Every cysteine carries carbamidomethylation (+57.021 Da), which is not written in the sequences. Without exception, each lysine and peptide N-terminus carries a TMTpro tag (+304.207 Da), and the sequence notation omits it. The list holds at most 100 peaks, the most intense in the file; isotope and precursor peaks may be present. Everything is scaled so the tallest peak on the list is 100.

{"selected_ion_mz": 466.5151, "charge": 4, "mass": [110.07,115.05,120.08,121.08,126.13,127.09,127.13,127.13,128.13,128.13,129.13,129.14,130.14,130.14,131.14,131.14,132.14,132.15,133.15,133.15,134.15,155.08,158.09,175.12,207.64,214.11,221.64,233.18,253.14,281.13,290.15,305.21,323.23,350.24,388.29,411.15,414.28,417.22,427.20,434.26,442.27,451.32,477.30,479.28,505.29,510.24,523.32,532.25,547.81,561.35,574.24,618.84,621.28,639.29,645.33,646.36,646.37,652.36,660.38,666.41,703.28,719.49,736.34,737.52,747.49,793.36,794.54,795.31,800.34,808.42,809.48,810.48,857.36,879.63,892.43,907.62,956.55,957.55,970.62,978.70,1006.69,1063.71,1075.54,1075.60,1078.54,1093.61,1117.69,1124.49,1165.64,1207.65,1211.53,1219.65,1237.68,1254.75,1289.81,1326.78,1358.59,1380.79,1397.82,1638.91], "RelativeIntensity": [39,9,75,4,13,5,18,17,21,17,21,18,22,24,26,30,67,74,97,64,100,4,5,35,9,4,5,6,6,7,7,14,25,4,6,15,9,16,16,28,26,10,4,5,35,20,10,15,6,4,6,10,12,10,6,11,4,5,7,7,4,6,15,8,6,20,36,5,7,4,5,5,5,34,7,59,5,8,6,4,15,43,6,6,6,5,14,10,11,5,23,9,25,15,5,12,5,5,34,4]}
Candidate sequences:
* KGIVGPEM(+15.99)HDR, secure
Modifications: oxidation on M8 | Chemical formula: C68[13C]14H137N19[15N]4O23S | Theoretical neutral mass: 1862.0329 Da | Matched intensity: 61% | Bonds covered: 10 of 10 | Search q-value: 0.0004 | Taxon: Python bivittatus | Measured neutral mass: 1862.031 Da | Order taken from the database: none
Peak labels:
- 175.12: y1
- 290.15: y2
- 427.20: y3
- 214.11: y3 2+
- 574.24: y4
- 703.28: y5
- 800.34: y6
- 857.36: y7
- 737.52: b1
- 794.54: b2
- 907.62: b3
- 1006.69: b4
- 1063.71: b5
- 1289.81: b7
- 158.09: y1-NH3
- 510.24: y4-CH4SO
- 639.29: y5-CH4SO
- 736.34: y6-CH4SO
- 793.36: y7-CH4SO
- 892.43: y8-CH4SO
- 879.63: a3
- 978.70: a4
- 110.07: imm(H)
- 305.21: tag ion
- 126.13: reporter
- 127.13: reporter
- 127.13: reporter
- 128.13: reporter
- 128.13: reporter
- 129.13: reporter
- 129.14: reporter
- 130.14: reporter
- 130.14: reporter
- 131.14: reporter
- 131.14: reporter
- 132.14: reporter
- 132.15: reporter
- 133.15: reporter
- 133.15: reporter
- 134.15: reporter

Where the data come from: The material is from Python bivittatus. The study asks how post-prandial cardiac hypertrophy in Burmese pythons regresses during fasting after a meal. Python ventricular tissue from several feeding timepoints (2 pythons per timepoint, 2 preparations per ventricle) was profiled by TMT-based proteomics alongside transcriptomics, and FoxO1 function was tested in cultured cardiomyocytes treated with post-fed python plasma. The sample was digested using trypsin. The instrument was Q Exactive HF-X. The software merged each recognised isotope cluster into one peak at charge 1.